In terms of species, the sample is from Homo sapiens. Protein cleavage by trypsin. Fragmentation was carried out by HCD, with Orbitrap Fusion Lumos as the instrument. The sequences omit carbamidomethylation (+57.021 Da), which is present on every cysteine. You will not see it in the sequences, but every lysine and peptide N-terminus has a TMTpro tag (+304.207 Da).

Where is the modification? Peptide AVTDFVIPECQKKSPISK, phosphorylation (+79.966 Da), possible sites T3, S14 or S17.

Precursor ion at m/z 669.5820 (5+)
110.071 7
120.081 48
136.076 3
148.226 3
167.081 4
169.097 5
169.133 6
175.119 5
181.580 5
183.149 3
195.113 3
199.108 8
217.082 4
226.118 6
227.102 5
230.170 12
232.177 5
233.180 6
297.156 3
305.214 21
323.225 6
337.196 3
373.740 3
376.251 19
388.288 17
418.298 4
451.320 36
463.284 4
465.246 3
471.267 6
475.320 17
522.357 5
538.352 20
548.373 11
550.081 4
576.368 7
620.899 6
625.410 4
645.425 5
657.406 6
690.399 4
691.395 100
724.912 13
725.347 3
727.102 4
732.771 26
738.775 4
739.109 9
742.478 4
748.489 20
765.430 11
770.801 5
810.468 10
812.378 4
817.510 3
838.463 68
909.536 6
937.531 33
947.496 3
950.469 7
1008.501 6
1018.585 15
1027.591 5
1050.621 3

S14 is the modified position, so the peptide reads AVTDFVIPECQKKS[Phospho]PISK. Putting the modification on S14 matches y2 at 538.352 and y4 at 748.489; putting it on S17 does not. S14 fits b4 at 691.395, b5 at 838.463 and b6 at 937.531; the alternative, T3, fails to.

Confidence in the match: 0.99
What each peak is: 120.08 = imm. F, 199.11 = internal PE-CO, 217.08 = internal TD, 227.10 = internal PE, 305.21 = intact tag, 376.25 = b1, 451.32 = y1, 475.32 = b2, 538.35 = y2, 548.37 = a3, 576.37 = b3, 625.41 = y6-H3PO4^2+, 691.40 = b4, 748.49 = y4, 765.43 = y11^3+, 810.47 = b13^3+, 817.51 = y5-H3PO4, 838.46 = b5, 909.54 = a6, 937.53 = b6, 947.50 = internal PECQK, 1050.62 = b7